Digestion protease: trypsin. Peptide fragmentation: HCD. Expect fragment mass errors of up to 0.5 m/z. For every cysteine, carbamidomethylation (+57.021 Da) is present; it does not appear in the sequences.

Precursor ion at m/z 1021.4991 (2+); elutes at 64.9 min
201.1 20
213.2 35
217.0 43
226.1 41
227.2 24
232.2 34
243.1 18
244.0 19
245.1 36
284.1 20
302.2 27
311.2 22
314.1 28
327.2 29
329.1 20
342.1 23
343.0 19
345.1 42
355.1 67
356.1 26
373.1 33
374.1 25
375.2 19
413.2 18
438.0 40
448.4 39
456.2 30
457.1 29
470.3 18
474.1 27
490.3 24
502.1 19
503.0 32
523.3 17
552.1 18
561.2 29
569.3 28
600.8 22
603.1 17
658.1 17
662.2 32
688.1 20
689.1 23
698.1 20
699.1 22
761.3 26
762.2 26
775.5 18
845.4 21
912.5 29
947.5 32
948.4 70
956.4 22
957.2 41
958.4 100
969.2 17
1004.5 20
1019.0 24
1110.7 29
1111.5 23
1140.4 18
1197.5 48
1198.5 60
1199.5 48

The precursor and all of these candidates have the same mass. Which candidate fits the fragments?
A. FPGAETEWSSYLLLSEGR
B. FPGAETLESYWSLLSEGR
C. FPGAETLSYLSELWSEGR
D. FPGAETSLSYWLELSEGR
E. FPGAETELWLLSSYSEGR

Select B (FPGAETLESYWSLLSEGR). b and y ions matched: 9 for A, 14 for B, 8 for C, 9 for D and 11 for E.

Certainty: 0.99
Assignments:
ion	m/z
y2	232.2
y4	448.4
y5	561.2
y7	761.3
y8	947.5
y9	1110.7
y10	1197.5
y17^2	948.4
b2	245.1
b3	302.2
b4	373.1
b5	502.1
b6	603.1
b8	845.4
b3-H2O	284.1
b4-H2O	355.1
a2	217.0
a5	474.1